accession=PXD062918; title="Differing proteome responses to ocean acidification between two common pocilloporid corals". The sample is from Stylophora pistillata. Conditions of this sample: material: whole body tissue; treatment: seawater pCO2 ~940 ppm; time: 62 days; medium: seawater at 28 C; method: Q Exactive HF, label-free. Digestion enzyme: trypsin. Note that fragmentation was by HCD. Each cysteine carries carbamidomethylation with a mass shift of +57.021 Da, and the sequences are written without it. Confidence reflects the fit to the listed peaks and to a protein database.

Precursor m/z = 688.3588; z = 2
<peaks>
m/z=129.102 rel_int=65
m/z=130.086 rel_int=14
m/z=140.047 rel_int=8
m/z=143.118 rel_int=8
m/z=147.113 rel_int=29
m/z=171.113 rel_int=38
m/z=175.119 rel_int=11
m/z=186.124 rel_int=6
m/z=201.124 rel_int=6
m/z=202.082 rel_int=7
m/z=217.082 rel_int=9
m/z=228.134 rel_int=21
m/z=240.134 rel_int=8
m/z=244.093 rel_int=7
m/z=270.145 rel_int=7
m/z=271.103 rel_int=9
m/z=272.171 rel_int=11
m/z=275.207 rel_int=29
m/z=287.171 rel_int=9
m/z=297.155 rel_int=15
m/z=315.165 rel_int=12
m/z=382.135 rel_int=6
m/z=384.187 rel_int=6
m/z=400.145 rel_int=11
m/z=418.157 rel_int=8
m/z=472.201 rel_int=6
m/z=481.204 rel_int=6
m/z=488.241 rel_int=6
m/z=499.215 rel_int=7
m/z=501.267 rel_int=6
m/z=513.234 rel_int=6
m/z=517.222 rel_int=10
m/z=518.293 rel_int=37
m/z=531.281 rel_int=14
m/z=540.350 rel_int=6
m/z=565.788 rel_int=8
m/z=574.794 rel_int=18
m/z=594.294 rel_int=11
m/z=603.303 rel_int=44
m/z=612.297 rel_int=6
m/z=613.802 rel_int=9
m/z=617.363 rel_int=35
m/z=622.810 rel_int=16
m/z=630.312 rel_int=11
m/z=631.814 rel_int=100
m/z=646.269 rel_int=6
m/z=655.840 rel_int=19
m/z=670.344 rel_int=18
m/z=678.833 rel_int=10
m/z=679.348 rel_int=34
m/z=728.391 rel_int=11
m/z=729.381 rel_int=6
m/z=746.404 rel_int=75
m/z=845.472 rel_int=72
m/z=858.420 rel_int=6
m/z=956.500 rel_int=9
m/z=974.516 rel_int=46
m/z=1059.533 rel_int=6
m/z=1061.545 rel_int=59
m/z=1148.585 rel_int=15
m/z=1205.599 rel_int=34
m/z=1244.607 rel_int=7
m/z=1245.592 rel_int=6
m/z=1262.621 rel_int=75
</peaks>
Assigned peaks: 147.113 [y1 +K] | 275.207 [y2 +K] | 518.293 [y4 +NE] | 617.363 [y5 +V] | 746.404 [y6 +E] | 845.472 [y7 +V] | 974.516 [y8 +E] | 1061.545 [y9 +S] | 531.281 [y9^2] | 1148.585 [y10 +S] | 574.794 [y10^2] | 1205.599 [y11 +G] | 603.303 [y11^2] | 1262.621 [y12 +G] | 631.814 [y12^2] | 171.113 [b2 +IG] | 228.134 [b3 +G] | 315.165 [b4 +S] | 630.312 [b7 +SEV] | 858.420 [b9 +EV] | 129.102 [y1-H2O] | 130.086 [y1-NH3] | 501.267 [y4-NH3] | 728.391 [y6-H2O] | 729.381 [y6-NH3] | 956.500 [y8-H2O] | 565.788 [y10-H2O^2] | 594.294 [y11-H2O^2] | 1244.607 [y12-H2O] | 1245.592 [y12-NH3] | 622.810 [y12-H2O^2] | 297.155 [b4-H2O] | 384.187 [b5-H2O] | 513.234 [b6-H2O] | 612.297 [b7-H2O] | 143.118 [a2] | 287.171 [a4] | 679.348 [parent-H2O^2] | 202.082 [internal GGS] | 217.082 [internal SE] | 244.093 [internal NE] | 472.201 [internal EVNE]
ID: IGGSSEVEVNEKK, secure
Mods: none
Calculated mass: 1374.6991 Da
Intensity explained: 84%
Cleavages seen: 11 of 12
From protein: 60 kDa heat shock protein, mitochondrial (HSPD1, A0A2B4SKV8)
Residues: 416-428
Neutral mass: 1374.703 Da
Order not fixed by the main ion series: N10-E11